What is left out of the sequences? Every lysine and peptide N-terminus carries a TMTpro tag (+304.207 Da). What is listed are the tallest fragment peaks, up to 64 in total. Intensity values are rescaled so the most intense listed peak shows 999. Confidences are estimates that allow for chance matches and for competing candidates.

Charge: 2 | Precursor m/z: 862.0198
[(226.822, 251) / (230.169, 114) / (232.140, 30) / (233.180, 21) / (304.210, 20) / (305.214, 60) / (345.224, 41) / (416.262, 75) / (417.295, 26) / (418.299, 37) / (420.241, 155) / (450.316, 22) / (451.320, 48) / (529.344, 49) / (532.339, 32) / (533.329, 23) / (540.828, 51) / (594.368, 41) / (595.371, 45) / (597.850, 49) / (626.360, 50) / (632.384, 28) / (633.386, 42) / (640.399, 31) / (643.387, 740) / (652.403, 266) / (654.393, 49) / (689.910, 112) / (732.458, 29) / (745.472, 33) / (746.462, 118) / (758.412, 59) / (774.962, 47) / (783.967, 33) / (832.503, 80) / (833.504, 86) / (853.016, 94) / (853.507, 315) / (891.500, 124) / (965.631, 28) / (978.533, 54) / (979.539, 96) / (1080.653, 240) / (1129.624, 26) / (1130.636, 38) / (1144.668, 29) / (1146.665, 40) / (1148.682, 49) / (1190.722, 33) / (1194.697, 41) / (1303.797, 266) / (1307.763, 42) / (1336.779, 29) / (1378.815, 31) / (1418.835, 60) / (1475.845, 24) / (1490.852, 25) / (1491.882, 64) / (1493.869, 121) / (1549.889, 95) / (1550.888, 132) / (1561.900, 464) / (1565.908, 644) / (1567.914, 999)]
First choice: DLKDNIALGR, 0.99
Modifications: only the fixed ones | Molecular formula: C63[13C]14H133N17[15N]4O22 | Calculated mass: 1722.0285 Da | Precursor mass error: -2.0 ppm | Neutral mass: 1722.025 Da | Order taken from the database: none
Annotated peaks: 232.14 y2, 345.22 y3, 416.26 y4, 529.34 y5, 643.39 y6, 758.41 y7, 1190.72 y8, 1303.80 y9, 652.40 y9²⁺, 420.24 b1, 533.33 b2, 965.63 b3, 1080.65 b4, 1194.70 b5, 597.85 b5²⁺, 1307.76 b6, 654.39 b6²⁺, 1378.82 b7, 689.91 b7²⁺, 1491.88 b8, 746.46 b8²⁺, 774.96 b9²⁺, 626.36 y6-NH3, 853.02 precursor-H2O²⁺, 853.51 precursor-NH3²⁺, 305.21 intact tag
Likely co-fragmented peptide: LNTLSPAEGSK, charge 2, m/z 863.00; its peaks: 451.32 y1, 532.34 b2, 595.37 y3, 633.39 b3, 833.50 b5, 979.54 y7, 1130.64 b8

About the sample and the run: Cleaved with trypsin. The instrument used was Orbitrap Fusion Lumos.